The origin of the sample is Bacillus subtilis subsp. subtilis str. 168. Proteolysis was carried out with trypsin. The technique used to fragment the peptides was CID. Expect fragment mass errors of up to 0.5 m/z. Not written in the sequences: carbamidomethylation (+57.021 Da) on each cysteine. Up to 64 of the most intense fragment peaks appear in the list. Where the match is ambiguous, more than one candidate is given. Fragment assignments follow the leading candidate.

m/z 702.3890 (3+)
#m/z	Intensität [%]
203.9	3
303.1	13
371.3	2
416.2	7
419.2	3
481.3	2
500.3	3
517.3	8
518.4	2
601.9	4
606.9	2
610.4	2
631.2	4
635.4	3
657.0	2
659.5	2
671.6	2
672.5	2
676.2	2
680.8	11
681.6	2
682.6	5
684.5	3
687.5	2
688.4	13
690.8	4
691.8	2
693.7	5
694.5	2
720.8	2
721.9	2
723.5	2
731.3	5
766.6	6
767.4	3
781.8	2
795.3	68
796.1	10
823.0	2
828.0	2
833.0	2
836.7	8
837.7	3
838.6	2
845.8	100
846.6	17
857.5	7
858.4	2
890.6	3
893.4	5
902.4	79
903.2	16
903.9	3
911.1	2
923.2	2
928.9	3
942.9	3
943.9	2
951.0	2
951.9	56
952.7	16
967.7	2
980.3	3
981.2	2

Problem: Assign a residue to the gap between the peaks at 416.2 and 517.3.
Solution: The interval measures 101.1 and matches threonine (T), residue mass 101.0.

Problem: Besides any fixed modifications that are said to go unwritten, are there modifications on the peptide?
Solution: Yes (carbamylation on the N-terminus).

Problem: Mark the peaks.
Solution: 836.7 = y7; 631.2 = y11^2+; 680.8 = y12^2+; 731.3 = y13^2+; 766.6 = y14^2+; 795.3 = y15^2+; 845.8 = y16^2+; 902.4 = y17^2+; 951.9 = y18^2+; 303.1 = b2; 416.2 = b3; 517.3 = b4; 635.4 = b12^2+; 980.3 = b18^2+; 518.4 = b4 isotope; 837.7 = y7 isotope

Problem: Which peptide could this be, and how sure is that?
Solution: [Carbamyl]-CVITGATVTHGEPPRLLLK
Posterior probability: 90%